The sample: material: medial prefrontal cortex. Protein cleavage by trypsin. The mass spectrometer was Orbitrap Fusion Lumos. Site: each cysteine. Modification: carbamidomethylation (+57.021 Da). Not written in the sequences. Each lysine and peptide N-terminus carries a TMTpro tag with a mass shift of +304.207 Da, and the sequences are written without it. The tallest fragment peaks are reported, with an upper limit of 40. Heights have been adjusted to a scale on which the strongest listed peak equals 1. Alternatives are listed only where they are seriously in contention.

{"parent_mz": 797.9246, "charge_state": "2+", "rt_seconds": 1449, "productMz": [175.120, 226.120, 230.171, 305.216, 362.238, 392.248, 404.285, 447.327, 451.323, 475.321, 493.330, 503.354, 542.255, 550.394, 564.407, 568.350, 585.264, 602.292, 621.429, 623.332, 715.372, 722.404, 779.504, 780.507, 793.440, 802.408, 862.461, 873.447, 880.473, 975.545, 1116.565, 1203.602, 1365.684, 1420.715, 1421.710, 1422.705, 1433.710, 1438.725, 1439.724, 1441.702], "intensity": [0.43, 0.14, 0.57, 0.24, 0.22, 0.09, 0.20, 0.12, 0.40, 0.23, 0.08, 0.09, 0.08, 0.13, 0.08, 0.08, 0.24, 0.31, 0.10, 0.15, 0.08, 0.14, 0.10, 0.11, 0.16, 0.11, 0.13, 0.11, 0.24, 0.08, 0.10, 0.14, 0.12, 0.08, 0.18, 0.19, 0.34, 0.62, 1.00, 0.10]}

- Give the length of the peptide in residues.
  Number of residues: 13.

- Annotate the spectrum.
  175.120: y1 +R
602.292: y5
715.372: y6 +L
802.408: y7 +S
873.447: y8 +A
1116.565: y11 +GSV
1203.602: y12 +S
392.248: b1 +S
623.332: b4 +SGS
722.404: b5 +V
793.440: b6 +A
880.473: b7 +S
585.264: y5-NH3
862.461: b7-H2O
975.545: b8-H2O
305.216: intact tag

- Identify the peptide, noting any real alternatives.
  1) SSGSVASLPQSDR (very strong)

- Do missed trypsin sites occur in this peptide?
  No site was missed.

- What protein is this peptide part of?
  CLIP-associating protein 2 (Clasp2, Q8BRT1), residues 316 to 328.

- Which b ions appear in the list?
  b1, b4, b5, b6 and b7.